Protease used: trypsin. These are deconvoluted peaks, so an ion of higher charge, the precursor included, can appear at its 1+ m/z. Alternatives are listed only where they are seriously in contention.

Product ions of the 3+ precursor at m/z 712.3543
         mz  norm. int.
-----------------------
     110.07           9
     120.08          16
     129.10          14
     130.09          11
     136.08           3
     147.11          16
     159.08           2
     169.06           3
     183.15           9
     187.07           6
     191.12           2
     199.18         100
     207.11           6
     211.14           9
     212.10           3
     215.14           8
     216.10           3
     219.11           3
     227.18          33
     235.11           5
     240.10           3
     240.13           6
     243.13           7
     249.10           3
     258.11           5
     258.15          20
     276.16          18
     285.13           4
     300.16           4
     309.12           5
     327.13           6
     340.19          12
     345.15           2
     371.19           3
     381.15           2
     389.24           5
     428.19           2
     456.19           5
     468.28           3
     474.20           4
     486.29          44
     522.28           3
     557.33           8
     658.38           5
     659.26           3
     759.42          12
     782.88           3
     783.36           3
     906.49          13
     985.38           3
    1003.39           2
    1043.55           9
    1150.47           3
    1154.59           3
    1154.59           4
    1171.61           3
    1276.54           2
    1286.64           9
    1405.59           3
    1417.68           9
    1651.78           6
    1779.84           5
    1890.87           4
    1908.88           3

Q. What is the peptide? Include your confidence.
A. LLEGASFMDQHFTTAPLEK
Assignment confidence: very strong, 99%

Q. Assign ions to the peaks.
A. 199.18 a2, 486.29 y4, 227.18 b2, 258.15 y2-H2O, 276.16 y2, 147.11 y1, 120.08 Imm-F, 129.10 y1-H2O, 906.49 y8, 340.19 internal PLE, 759.42 y7, 130.09 y1-NH3, 211.14 internal PL, 1417.68 y12, 1286.64 y11, 183.15 internal PL-CO, 1043.55 y9, 110.07 Imm-H, 557.33 y5, 215.14 internal LE-CO, 243.13 internal LE, 1651.78 y14, 207.11 internal SF-CO, 187.07 internal EG, 658.38 y6, 1779.84 y16, 258.11 internal EGA, 389.24 y3, 235.11 internal SF, 300.16 internal LEG, 1890.87 y17-H2O, 285.13 internal HF, 1908.88 y17, 522.28 y9++, 216.10 internal GAS, 1171.61 y10, 468.28 y4-H2O, 169.06 internal EG-H2O, 782.88 y13++, 1154.59 y10-NH3, 240.10 internal EGA-H2O, 371.19 internal LEGA, 381.15 internal DQH, 159.08 internal AS

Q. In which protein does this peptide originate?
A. Glucose-6-phosphate isomerase (SFRICE_020782, A0A2H1W7Y5, Spodoptera frugiperda), residues 327 to 345 (not unique: other genes encoding it, 3).

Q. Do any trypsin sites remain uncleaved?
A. No.

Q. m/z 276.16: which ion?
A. The peak at m/z 276.16 is assigned to y2, which represents the last 2 residues (EK), charge 1+.